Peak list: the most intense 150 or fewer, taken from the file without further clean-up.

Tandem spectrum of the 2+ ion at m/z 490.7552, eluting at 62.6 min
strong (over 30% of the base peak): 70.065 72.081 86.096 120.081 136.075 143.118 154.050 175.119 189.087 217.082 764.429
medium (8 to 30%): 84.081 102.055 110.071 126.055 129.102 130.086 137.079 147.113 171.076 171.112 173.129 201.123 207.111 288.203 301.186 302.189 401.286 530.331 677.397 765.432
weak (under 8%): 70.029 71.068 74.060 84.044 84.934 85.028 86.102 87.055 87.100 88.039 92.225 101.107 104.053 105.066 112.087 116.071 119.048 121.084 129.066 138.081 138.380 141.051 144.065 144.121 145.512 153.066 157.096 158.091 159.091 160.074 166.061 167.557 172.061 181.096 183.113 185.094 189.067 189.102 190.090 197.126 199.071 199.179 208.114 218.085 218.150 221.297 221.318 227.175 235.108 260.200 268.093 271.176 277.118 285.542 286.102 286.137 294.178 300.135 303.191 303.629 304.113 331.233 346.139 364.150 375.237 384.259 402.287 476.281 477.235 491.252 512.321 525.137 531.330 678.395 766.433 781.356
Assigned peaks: y1 +R = 175.119 | y2 +L = 288.203 | y3 +L = 401.286 | y4 +E = 530.331 | y5 +F = 677.397 | y6 +S = 764.429 | b2 +SE = 217.082 | b3 +S = 304.113 | y1-NH3 = 158.091 | y2-NH3 = 271.176 | y3-NH3 = 384.259 | y4-H2O = 512.321 | b2-H2O = 199.071 | b3-H2O = 286.102 | a2 = 189.087 | internal-LL-CO = 199.179 | internal-SF-CO = 207.111 | internal-LL = 227.175 | internal-SF = 235.108 | internal-FE = 277.118 | internal-ESF-H2O = 346.139 | internal-ESF = 364.150 | internal-SFEL = 477.235 | Imm-E-H2O = 84.044 | Imm-L/I = 86.096 | Imm-E = 102.055 | Imm-R-NH3 = 112.087 | Imm-F = 120.081 | Imm-L/I M+1 = 87.100 | Imm-F M+1 = 121.084 | a2 M+1 = 190.090 | internal-SF-CO M+1 = 208.114 | b2 M+1 = 218.085 | y3 M+1 = 402.287 | y4 M+1 = 531.330 | y5 M+1 = 678.395 | y6 M+1 = 765.432 | y6 M+2 = 766.433
Rank 1: SESFELLR (confident, 99%)
Modifications: none | Theoretical neutral mass: 979.4975 Da | Intensity explained: 53% | Backbone bonds with an ion: 6 of 7 | Species: Homo sapiens | Order not shown by the fragments: S1-E2

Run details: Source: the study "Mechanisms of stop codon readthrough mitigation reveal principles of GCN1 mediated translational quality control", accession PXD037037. The study covers Caenorhabditis elegans and Homo sapiens. enzyme=trypsin. Recorded with HCD fragmentation (instrument: Q Exactive HF).